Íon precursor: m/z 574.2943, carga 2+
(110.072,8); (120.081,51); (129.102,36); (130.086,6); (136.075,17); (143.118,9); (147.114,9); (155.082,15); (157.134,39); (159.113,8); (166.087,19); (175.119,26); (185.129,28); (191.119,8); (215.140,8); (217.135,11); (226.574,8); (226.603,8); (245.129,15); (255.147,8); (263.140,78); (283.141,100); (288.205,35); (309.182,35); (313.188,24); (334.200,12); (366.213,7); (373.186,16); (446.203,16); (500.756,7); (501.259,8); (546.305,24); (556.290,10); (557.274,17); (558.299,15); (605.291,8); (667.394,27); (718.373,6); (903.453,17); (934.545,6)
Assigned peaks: 120.081 (Imm-F), 175.119 (y1), 217.135 (a2), 245.129 (b2), 283.141 (PGQ internal), 288.205 (y2), 500.756 (y9²⁺), 501.259 (y9²⁺ 13C), 605.291 (y5), 718.373 (y6), 903.453 (y8)
Plausible peptides: {"FPGQLN[Deamidated]SDLR": "95%"}
Chemical formula: C50H78N14O17
Calculated mass: 1146.5669 Da
Mass error: +6.2 ppm
Measured neutral mass: 1146.574 Da
Residues whose order the peaks leave open: G3-Q4, N6-D8

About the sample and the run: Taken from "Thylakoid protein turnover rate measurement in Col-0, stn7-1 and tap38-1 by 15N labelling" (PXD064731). Sample from Arabidopsis thaliana. Sample conditions: strain: Col-0; genotype: wild type; treatment: 15N metabolic labelling. Protease used: trypsin. Mass spectrometer Orbitrap Exploris 240, fragmentation HCD.